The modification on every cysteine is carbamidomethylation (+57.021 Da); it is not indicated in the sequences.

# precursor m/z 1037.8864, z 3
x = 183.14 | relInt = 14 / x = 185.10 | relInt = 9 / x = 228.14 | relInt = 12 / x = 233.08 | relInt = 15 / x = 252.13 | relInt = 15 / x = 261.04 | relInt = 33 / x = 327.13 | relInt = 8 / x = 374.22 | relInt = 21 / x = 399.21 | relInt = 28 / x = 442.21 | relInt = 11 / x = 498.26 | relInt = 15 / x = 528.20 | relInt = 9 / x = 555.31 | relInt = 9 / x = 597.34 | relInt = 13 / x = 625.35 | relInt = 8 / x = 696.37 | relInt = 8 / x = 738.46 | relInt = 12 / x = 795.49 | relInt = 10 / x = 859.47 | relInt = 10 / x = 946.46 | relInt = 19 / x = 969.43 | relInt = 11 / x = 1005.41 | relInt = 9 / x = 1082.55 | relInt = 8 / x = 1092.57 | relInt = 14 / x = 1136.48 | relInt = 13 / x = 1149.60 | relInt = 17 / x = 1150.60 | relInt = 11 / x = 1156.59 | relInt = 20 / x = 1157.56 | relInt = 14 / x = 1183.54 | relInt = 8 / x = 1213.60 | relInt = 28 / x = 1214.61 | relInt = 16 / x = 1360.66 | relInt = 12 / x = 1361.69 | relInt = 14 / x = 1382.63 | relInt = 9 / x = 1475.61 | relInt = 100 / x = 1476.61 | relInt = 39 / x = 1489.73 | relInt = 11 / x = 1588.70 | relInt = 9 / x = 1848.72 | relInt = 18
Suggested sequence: GLIDGVVEADLVEALQEFGPISYVVVM(+15.99)PK(+8.01), probability 0.99
Chemical formula: C136[13C]6H227N29[15N]2O44S | From protein: Heterogeneous nuclear ribonucleoprotein L (HNRNPL, P14866) | Taxon: Homo sapiens | Residues the ladder does not order: G1-V6, V7-D10, V12-Q16, P20-I21, V26-M27, P28-K29
Ion assignments: 252.13: y2; 399.21: y3 or b4; 498.26: y4; 555.31: b6; 597.34: y5; 696.37: y6; 859.47: y7; 946.46: y8; 969.43: b10; 1082.55: b11; 1156.59: y10; 1157.56: y10 isotope; 1213.60: y11; 1214.61: y11 isotope; 1360.66: y12; 1489.73: y13

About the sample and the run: This one is from Homo sapiens. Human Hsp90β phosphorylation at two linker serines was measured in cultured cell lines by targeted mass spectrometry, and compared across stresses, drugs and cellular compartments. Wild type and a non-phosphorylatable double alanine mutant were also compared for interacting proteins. Instrument for these spectra: Orbitrap Fusion. MS2 resolution: low (0.5 m/z tolerance).